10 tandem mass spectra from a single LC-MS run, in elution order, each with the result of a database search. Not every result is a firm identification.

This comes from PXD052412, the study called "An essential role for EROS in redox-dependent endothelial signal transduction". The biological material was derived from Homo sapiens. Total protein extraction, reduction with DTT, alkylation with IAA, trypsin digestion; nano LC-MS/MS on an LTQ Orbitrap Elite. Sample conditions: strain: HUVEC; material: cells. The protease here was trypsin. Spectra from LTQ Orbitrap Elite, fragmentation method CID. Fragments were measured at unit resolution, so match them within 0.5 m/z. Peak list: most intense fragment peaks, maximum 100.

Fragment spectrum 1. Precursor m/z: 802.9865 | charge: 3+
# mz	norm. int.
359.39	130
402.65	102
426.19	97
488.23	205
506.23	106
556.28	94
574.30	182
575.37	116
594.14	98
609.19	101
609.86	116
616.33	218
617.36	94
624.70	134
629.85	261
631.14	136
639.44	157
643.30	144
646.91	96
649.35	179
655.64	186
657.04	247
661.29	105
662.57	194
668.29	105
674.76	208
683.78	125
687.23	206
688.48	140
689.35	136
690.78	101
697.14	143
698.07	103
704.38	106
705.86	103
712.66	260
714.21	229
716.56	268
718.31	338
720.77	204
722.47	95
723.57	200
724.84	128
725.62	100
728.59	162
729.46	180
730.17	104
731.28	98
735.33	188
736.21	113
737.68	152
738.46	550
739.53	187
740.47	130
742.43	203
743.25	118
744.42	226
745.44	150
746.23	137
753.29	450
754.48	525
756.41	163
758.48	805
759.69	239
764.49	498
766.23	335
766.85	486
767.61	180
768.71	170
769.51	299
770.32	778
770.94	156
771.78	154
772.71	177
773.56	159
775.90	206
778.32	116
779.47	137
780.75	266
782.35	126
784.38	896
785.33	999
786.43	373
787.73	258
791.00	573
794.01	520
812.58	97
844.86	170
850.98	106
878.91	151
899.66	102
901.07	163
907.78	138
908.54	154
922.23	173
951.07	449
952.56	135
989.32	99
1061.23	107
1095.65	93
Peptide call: YGPGCEQLCGCLNGGSCDAATGACR with an M+1 precursor [30%]
Fragment ions: 649.35 [y7], 735.33 [b7], 736.21 [b7 isotope], 764.49 [y8], 770.32 [b16++]

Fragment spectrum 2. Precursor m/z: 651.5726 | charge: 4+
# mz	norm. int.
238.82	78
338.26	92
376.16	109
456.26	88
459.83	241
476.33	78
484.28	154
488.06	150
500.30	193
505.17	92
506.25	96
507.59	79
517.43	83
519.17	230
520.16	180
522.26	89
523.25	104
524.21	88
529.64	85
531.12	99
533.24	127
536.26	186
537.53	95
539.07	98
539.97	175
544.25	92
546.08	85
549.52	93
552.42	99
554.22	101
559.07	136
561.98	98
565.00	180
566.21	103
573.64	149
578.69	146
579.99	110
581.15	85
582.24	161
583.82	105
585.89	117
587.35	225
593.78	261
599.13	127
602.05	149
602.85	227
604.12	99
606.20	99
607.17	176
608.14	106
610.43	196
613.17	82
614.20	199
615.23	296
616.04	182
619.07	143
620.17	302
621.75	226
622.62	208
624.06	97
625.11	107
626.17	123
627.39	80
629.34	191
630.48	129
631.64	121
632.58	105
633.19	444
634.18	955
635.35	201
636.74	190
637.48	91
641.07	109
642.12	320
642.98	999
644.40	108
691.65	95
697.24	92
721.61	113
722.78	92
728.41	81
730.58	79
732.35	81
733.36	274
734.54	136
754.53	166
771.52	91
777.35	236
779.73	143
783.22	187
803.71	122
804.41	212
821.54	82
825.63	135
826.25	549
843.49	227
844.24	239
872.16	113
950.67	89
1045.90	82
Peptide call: LTSDPTDIPVVCLESDN[+0.9840]GNIMIQK [55%]; LTSDPTDIPVVCLESDNGN[+0.9840]IMIQK [15%]
Fragment ions for the leading candidate: 519.17 [y4], 615.23 [b6], 733.36 [y13++ or b14-H2O++], 843.49 [b16++ or b8]

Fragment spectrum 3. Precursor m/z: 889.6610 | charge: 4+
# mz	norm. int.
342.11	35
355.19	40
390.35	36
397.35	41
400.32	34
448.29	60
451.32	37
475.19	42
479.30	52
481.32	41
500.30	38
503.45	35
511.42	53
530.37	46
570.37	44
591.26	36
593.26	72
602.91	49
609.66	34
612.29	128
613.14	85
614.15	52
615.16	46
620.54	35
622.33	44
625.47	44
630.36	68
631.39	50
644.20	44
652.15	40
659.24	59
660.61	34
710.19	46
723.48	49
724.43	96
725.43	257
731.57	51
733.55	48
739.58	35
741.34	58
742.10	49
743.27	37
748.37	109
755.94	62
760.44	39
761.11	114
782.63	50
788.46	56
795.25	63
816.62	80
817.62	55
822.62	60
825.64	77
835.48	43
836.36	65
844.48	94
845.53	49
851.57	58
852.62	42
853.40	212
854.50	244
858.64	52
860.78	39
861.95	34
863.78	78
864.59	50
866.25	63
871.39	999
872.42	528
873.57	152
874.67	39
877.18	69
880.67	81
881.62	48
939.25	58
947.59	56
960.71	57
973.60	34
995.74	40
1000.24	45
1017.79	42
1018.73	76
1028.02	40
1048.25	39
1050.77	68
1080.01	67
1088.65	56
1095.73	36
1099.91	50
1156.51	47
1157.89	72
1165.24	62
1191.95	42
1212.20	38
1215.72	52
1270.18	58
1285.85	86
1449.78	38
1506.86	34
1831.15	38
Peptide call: EQHQHSDLDSNQTHSSGTVTSSSSTANIDDLKK with an M+1 precursor [80%]
Fragment ions: 503.45 [y4], 731.57 [y6], 761.11 [b13++], 816.62 [y24-H2O+++], 844.48 [b7-H2O], 853.40 [y17-H2O++], 880.67 [b25+++]

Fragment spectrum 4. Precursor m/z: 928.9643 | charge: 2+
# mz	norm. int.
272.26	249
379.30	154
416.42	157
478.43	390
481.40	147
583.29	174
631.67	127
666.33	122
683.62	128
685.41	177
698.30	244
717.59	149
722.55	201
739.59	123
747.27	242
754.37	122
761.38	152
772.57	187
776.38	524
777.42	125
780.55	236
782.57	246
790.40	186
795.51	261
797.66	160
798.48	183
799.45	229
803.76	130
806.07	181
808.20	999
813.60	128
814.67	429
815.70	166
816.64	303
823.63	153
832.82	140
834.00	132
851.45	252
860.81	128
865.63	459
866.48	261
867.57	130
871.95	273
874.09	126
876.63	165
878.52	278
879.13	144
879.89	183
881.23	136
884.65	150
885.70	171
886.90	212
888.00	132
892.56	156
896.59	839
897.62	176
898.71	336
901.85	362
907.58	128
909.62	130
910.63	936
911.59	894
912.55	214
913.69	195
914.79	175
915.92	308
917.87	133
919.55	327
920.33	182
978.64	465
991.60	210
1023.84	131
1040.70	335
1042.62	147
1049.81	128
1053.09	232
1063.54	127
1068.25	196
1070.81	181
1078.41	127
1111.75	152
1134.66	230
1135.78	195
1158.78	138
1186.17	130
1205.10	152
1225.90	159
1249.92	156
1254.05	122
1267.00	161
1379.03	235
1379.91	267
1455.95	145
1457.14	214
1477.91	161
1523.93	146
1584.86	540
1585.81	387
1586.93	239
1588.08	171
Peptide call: LQHVEDGVLSM(ox)QVASAR with an M+1 precursor [90%]
Explained intensity: 22%
Fragment ions: 379.30 [b3], 478.43 [b4], 722.55 [b6], 739.59 [y14++], 761.38 [b7-H2O or y7-NH3], 808.20 [y15++], 865.63 [y8], 866.48 [y8 isotope], 878.52 [b8], 919.55 [precursor-H2O++], 978.64 [y9], 991.60 [b9], 1134.66 [y11], 1135.78 [y11 isotope], 1225.90 [b11], 1249.92 [y12], 1477.91 [y14], 1523.93 [b14]

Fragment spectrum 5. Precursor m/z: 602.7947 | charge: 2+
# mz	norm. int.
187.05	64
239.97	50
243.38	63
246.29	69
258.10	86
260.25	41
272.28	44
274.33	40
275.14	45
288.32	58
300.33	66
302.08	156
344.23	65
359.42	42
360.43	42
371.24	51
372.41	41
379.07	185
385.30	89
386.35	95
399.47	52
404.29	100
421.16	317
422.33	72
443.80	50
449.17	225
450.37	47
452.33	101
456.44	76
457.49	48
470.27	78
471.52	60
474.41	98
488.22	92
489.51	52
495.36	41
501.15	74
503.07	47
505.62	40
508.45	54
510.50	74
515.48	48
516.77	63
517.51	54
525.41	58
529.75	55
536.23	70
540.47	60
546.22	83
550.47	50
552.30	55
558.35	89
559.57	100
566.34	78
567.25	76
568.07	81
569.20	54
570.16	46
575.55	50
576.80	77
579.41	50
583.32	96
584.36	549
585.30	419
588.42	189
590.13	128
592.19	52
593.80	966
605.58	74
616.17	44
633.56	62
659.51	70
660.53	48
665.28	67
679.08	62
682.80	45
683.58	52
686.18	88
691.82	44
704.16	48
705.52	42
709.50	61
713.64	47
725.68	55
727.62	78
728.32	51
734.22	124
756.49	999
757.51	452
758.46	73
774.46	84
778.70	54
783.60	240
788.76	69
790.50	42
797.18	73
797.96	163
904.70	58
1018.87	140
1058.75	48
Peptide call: GEDFPANN(deam)IVK [85%]; GEDFPAN(deam)NIVK [10%]
Explained intensity: 39%
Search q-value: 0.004
Fragment ions for the leading candidate: 187.05 [b2], 246.29 [y2], 302.08 [b3], 359.42 [y3], 379.07 [y7++], 421.16 [a4], 449.17 [b4], 450.37 [b4 isotope], 452.33 [y8++], 474.41 [y4], 546.22 [b5], 588.42 [y5], 593.80 [precursor-H2O++], 659.51 [y6], 756.49 [y7], 757.51 [y7 isotope]

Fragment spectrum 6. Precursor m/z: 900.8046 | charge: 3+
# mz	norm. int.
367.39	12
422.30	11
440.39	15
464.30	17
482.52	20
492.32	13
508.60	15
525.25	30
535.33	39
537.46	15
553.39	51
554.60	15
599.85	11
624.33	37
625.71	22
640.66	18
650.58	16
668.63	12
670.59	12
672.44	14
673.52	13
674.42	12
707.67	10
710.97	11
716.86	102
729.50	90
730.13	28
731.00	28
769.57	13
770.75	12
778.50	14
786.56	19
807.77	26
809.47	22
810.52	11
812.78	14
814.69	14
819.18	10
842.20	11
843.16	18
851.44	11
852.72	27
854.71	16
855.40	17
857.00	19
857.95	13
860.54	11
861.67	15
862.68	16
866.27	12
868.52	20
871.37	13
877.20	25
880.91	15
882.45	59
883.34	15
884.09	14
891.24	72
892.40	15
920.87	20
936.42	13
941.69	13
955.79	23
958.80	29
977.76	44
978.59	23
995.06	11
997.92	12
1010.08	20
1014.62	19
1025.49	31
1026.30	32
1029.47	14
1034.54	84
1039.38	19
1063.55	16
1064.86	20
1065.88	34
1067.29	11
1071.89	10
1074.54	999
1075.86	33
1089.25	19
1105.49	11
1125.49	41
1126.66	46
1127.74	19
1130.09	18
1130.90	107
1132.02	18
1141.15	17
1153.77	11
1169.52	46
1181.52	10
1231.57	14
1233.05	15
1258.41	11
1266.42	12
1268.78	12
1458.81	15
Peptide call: APASLLPPAPEHSPPSSPLTQ(deam)PPEGPK [85%]
Explained intensity: 47%
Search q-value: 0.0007
Fragment ions: 535.33 [b6-H2O], 553.39 [b6], 624.33 [y6], 716.86 [y14++ or y21+++], 729.50 [b8-H2O], 877.20 [y26+++], 977.76 [y19++], 1026.30 [y20++], 1074.54 [y21++], 1130.90 [y22++]

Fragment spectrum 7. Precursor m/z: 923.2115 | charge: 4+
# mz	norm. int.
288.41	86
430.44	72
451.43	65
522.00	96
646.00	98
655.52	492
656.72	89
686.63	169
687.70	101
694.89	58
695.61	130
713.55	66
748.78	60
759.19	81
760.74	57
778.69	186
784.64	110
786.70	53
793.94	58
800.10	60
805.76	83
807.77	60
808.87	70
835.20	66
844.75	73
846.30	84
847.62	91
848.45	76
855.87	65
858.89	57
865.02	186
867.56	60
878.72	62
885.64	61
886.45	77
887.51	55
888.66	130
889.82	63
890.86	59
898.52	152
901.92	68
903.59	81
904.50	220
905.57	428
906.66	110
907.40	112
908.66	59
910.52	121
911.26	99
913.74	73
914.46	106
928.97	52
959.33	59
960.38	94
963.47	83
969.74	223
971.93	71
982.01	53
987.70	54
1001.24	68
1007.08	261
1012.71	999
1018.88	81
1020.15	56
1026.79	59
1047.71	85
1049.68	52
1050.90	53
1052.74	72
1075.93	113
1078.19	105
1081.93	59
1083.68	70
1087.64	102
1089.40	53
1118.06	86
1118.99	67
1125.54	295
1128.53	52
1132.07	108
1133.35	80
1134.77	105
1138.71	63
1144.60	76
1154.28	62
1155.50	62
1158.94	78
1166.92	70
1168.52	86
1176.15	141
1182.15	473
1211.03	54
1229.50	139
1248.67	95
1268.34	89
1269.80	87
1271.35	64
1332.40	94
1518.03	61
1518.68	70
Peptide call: RKPPVPLDWAEVQSQGEETNASDQQNEPQLGLK with an M+1 precursor [75%]; R(cit)KPPVPLDWAEVQSQGEETNASDQQNEPQLGLK [5%]
Fragment ions for the leading candidate: 430.44 [y4], 655.52 [y6], 759.19 [b13++], 778.69 [b21+++], 784.64 [y7], 885.64 [b8-H2O], 888.66 [b24+++], 898.52 [y8], 903.59 [b8], 1026.79 [y9], 1078.19 [y20-H2O++], 1268.34 [b23++], 1269.80 [y11], 1332.40 [b24++], 1518.03 [b27++]

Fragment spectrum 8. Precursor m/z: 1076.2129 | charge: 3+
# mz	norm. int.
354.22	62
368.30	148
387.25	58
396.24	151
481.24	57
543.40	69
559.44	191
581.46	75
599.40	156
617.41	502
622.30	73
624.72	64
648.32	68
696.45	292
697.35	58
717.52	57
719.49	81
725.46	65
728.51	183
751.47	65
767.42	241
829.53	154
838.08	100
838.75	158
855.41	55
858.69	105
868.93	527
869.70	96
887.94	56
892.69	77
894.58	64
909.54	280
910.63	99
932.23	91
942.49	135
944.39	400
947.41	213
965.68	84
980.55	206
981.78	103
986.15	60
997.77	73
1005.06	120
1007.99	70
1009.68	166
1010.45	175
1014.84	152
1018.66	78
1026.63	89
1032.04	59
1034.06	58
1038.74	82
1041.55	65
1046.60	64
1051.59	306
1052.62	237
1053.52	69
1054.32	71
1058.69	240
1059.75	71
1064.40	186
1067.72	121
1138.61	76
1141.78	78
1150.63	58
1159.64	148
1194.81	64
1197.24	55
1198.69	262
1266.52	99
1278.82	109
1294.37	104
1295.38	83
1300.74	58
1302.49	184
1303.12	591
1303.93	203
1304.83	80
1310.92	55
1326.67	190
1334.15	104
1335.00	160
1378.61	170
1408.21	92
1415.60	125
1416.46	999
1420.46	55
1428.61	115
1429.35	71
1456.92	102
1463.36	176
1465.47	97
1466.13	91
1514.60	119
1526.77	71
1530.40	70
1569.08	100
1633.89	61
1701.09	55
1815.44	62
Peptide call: AGAPVPEPPKEEQQ(deam)QALEQFAAAAAHSTPVR [30%]; AGAPVPEPPKEEQ(deam)QQALEQFAAAAAHSTPVR [25%]; AGAPVPEPPKEEQQQ(deam)ALEQFAAAAAHSTPVR [25%]; AGAPVPEPPKEEQQQALEQ(deam)FAAAAAHSTPVR [5%]
Fragment ions for the leading candidate: 354.22 [y3-NH3], 368.30 [a5], 396.24 [b5], 559.44 [y5], 622.30 [b7], 696.45 [y6], 697.35 [y6 isotope], 719.49 [b8], 728.51 [y14++], 767.42 [y7], 909.54 [y9], 910.63 [y9 isotope], 944.39 [b10 or y26+++], 980.55 [y10], 1051.59 [y11], 1052.62 [y11 isotope], 1150.63 [b22-H2O++], 1159.64 [b22++], 1197.24 [y22-H2O++], 1198.69 [y12], 1266.52 [b25++], 1294.37 [y24-H2O++], 1303.12 [y24++], 1326.67 [y13], 1335.00 [b26++], 1378.61 [b27++], 1416.46 [y26++], 1428.61 [b28++], 1456.92 [y27-H2O++], 1466.13 [y27++], 1514.60 [y28++], 1526.77 [b30++]

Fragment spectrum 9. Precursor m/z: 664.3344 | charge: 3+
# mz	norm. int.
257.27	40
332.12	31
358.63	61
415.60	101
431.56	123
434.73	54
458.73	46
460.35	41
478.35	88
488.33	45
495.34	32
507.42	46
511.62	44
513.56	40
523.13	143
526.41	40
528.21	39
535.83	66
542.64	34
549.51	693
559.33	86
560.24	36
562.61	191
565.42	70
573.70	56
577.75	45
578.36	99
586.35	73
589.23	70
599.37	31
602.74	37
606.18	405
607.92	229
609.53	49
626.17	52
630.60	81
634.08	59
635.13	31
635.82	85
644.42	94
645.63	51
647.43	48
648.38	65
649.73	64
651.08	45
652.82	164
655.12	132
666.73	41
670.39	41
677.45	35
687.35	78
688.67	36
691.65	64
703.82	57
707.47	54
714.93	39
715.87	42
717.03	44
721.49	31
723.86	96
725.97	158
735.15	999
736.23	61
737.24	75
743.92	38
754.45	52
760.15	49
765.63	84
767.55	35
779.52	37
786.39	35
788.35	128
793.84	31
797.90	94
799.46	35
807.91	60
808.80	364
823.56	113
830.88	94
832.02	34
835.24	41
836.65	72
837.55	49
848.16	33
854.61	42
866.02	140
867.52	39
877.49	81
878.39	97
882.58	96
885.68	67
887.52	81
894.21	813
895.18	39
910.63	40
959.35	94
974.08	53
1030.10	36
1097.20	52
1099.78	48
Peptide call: GFGNFEEIGPLDSDLKPR [55%]
Fragment ions: 415.60 [y7++], 523.13 [b5], 549.51 [y10++], 606.18 [y11++], 725.97 [y13-H2O++], 735.15 [y13++], 808.80 [y14++], 894.21 [y16++ or b8]

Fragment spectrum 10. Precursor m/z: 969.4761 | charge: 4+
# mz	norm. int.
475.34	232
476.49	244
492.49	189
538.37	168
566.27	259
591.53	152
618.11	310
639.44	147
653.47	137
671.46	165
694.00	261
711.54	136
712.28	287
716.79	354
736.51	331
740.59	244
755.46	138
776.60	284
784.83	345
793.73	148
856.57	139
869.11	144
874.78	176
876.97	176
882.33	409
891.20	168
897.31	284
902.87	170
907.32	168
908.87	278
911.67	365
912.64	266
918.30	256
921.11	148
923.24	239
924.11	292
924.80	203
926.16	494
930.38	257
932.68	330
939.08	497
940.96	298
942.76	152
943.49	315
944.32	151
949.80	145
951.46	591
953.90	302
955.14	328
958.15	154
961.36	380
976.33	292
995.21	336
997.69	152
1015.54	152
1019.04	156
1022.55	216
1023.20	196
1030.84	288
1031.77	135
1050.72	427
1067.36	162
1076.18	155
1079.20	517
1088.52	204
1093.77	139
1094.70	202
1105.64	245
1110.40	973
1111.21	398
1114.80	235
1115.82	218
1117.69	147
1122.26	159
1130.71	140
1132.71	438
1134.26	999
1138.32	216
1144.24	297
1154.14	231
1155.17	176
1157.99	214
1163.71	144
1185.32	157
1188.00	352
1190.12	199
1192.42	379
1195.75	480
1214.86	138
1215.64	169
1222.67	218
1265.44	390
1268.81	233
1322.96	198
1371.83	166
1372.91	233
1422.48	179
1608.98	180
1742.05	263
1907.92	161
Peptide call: LPLQQHETASQTSFPDVYNEGTQAVTEENIASLQK with an M+1 precursor [85%]
Explained intensity: 14%
Fragment ions: 475.34 [y4], 711.54 [b13++], 755.46 [y7-H2O], 784.83 [b14++], 891.20 [b16++], 930.38 [b8-NH3], 940.96 [b17++], 1079.20 [b19++], 1088.52 [b10-NH3], 1105.64 [b10], 1132.71 [y10], 1215.64 [b11-H2O], 1222.67 [b22++], 1371.83 [b25++], 1422.48 [b26++]